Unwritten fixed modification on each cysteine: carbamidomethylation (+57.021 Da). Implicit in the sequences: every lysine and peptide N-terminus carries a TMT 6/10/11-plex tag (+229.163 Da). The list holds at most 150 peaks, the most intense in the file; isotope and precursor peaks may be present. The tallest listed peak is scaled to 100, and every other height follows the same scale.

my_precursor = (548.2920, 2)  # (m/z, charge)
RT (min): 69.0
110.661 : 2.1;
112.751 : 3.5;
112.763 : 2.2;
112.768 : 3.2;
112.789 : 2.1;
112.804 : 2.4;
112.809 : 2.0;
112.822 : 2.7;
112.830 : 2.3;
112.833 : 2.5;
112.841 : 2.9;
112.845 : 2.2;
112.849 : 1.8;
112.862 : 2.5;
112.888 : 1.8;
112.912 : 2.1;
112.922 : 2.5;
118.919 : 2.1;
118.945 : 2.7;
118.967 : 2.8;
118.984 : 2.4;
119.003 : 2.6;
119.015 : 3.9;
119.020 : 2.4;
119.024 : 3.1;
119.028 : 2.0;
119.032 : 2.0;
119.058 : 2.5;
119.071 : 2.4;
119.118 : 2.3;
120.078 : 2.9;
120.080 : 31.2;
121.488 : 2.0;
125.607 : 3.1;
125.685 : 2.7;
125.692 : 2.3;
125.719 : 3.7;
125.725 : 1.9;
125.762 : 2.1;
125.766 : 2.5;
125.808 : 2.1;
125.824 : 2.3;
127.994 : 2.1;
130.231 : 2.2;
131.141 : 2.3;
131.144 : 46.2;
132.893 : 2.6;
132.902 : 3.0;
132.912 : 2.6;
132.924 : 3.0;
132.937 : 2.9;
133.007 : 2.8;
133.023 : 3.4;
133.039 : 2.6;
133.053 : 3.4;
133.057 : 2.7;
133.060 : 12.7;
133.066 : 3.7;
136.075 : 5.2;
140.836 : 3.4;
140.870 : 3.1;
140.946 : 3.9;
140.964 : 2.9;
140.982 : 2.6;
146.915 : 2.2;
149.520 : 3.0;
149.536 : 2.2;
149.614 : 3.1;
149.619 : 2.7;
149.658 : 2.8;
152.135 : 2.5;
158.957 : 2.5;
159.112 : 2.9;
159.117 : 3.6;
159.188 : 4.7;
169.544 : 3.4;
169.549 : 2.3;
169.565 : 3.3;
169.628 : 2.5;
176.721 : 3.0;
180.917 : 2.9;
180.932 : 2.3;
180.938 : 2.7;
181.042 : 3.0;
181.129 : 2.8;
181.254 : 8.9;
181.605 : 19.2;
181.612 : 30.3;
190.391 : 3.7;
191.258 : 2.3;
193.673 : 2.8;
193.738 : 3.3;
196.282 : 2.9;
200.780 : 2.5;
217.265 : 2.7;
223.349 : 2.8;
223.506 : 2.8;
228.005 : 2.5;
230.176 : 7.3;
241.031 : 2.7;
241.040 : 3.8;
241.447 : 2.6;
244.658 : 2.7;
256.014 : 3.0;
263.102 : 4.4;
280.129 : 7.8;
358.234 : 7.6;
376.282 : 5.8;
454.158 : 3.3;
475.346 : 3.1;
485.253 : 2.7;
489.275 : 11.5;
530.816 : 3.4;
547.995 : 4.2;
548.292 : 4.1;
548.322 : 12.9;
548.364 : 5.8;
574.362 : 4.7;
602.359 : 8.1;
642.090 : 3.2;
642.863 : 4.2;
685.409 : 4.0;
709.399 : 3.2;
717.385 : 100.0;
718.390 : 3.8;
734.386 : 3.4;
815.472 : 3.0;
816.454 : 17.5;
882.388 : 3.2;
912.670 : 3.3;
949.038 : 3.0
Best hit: GAMLDVFN (0.98)
Mods: only the fixed ones; Chemical formula: C46[13C]4H79N10[15N]O14S; Monoisotopic mass: 1094.5633 Da; Cleavages seen: 6 of 7; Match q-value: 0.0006; Source protein: Glyoxylate/hydroxypyruvate reductase A (ghrA, Q8X9K1); Position in protein: 247-254; Neutral mass: 1094.569 Da
Peaks accounted for: 717.385 b5, 131.144 tag reporter, 120.080 imm(F), 816.454 b6, 133.060 y1, 489.275 b3, 602.359 b4, 280.129 y2, 358.234 b2, 574.362 a4, 263.102 y2-NH3, 548.292 p^2, 718.390 b5+i, 131.141 tag reporter

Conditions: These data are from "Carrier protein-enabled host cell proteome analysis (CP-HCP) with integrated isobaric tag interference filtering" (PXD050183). The sample originates from Escherichia coli. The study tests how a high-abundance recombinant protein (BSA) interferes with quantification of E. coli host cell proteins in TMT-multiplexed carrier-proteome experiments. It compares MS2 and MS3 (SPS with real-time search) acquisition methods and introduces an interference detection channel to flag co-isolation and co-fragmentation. Conditions of this sample: strain: DH5-alpha; material: cell lysate digest; medium: LB broth. The proteins underwent trypsin digestion. Setup: Orbitrap Fusion, HCD.